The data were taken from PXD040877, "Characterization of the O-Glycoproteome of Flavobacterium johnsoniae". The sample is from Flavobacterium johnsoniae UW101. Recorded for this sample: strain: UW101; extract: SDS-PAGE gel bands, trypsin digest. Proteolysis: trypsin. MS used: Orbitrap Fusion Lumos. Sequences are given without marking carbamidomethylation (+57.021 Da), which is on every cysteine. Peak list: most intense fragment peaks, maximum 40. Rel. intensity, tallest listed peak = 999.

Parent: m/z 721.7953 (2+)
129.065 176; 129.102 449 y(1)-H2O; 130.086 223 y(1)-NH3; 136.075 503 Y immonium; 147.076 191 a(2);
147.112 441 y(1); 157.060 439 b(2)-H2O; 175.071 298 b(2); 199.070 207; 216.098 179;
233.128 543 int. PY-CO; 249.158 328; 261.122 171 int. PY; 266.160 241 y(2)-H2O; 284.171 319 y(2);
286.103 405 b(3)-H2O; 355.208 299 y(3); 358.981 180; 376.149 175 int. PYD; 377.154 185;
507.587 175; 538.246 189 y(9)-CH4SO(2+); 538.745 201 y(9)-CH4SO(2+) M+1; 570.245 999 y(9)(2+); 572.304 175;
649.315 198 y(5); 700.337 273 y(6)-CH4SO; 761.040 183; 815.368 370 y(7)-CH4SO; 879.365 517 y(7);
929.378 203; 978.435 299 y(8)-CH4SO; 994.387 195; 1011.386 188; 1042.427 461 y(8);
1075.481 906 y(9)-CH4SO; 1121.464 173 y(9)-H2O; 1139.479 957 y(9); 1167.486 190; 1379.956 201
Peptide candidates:
1) SSEPYDDM(ox)FAHK | 0.99
Elemental formula: C62H87N15O23S
Theoretical neutral mass: 1441.5820 Da
Precursor error: -4.1 ppm
Share of listed intensity explained: 79%
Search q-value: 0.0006